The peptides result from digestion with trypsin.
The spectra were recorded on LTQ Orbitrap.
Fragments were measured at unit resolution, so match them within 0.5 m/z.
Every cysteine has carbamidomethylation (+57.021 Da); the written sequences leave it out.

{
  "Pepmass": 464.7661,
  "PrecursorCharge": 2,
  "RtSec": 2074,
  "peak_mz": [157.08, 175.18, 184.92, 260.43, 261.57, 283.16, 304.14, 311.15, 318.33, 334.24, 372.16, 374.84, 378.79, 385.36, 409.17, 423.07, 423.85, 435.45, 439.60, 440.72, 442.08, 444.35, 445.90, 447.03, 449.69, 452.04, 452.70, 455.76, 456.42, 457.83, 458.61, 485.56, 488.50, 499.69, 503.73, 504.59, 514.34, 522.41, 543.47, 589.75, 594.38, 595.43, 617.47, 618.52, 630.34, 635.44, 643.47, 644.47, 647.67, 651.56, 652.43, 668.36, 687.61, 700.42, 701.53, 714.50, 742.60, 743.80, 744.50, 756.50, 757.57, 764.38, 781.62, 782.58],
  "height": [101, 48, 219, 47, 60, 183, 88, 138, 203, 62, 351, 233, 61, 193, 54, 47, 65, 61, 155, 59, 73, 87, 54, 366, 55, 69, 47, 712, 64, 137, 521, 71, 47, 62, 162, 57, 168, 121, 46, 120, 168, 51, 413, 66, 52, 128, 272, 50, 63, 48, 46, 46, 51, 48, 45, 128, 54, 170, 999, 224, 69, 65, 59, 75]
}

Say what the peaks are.
y4 (444.35) | y5 +W (630.34) | y7 +GG (744.50) | b2 +AL (184.92) | b8 (782.58) | b8-H2O (764.38) | a2 (157.08) | precursor-H2O^2 (455.76)

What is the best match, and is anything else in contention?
{"ALGGWSPIK": "98%"}

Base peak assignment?
At m/z 744.50 the ion is y7, which denotes the last 7 residues (GGWSPIK), charge 1+.

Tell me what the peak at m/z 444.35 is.
That peak, m/z 444.35, is y4: the last 4 residues (SPIK), charge 1+.

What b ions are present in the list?
b2 and b8.